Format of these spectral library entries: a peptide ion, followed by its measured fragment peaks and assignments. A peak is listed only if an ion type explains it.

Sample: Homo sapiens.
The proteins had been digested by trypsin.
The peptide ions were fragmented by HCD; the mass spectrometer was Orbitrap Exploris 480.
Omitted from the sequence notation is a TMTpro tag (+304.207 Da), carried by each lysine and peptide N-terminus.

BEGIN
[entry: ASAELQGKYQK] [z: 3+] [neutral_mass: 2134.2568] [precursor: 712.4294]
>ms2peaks
305.214; 80 <tag ion>
348.257; 32 <a1>
376.251; 73 <b1>
451.320; 96 <y1>
463.284; 32 <b2>
534.321; 30 <b3>
579.379; 58 <y2>
587.875; 18 <y4^2>
616.386; 58 <y5^2>
663.363; 100 <b4>
680.418; 28 <y6^2>
697.418; 68 <b8^2>
706.422; 38 <parent-18^3>
736.958; 40 <y7^2>
742.442; 93 <y3>
776.447; 67 <b5>
778.950; 45 <b9^2>
801.477; 22 <y8^2>
836.997; 28 <y9^2>
842.979; 42 <b10^2>
880.514; 69 <y10^2>
904.506; 68 <b6>
961.529; 18 <b7>
1231.766; 48 <y5>
1359.825; 20 <y6>
END
Confidence in the match: 99%

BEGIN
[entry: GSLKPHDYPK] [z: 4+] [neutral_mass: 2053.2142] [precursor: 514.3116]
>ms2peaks
110.071; 12 <Imm-H>
136.076; 4 <Imm-Y>
207.124; 8 <int PH-28>
235.119; 14 <int PH>
253.093; 4 <int HD>
274.690; 13 <y2^2>
305.214; 14 <tag ion>
350.146; 15 <int PHD>
410.260; 6 <b6^3>
448.602; 22 <b7^3>
449.268; 8 <b2>
451.320; 18 <y1>
497.830; 100 <b4^2>
502.957; 2 <b8^3>
530.791; 3 <y6^2>
546.358; 4 <b5^2>
548.372; 47 <y2>
562.351; 6 <b3>
614.886; 3 <b6^2>
672.400; 12 <b7^2>
711.436; 9 <y3>
753.931; 3 <b8^2>
826.461; 5 <y4>
963.518; 2 <y5>
1060.575; 3 <y6>
END
Confidence in the match: 99%